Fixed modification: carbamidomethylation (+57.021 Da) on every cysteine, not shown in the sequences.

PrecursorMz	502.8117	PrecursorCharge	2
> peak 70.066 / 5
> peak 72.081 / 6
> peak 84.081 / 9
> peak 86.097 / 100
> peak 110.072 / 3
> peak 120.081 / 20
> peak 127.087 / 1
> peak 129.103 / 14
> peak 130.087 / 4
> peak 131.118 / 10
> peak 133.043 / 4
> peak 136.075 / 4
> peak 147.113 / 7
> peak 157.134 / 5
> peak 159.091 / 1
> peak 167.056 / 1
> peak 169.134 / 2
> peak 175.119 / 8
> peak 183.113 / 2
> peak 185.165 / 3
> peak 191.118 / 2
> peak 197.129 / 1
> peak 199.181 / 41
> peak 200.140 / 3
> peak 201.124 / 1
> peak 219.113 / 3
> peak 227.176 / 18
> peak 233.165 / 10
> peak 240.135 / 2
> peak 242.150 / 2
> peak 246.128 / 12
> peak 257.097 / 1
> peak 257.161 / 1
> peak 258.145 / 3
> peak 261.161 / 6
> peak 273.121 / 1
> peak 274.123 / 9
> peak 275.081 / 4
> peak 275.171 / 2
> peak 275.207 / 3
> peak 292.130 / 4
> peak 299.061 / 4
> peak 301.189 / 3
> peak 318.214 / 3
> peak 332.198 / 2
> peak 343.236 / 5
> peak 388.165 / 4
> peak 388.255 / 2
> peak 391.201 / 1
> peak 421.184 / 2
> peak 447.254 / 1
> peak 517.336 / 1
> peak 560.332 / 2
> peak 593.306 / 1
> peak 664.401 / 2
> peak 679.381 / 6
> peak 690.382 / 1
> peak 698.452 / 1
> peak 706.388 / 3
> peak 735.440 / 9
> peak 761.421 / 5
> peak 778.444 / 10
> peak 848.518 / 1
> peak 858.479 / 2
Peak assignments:
  147.11 y1 +K
  275.17 y2 +Q
  388.26 y3 +L
  679.38 y6 +SGF
  778.44 y7 +V
  227.18 b2 +LL
  129.10 y1-H2O
  130.09 y1-NH3
  257.16 y2-H2O
  258.15 y2-NH3
  761.42 y7-NH3
  199.18 a2
  233.17 internal FL-CO
  242.15 internal LQ
  261.16 internal FL
  292.13 internal SGF
  391.20 internal VSGF
  72.08 immonium V
  84.08 immonium K-NH3
  86.10 immonium L/I
  120.08 immonium F
Hits:
* LLVSGFLQK (0.99)
Molecular formula: C48H81N11O12; Bonds covered: 5 of 8; Observed mass: 1003.609 Da; Order not fixed by the main ion series: S4-F6

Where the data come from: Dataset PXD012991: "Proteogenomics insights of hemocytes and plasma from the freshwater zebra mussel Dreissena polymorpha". The analysed material came from Dreissena polymorpha. Proteins were subjected to digestion with trypsin. Data acquired on Q Exactive.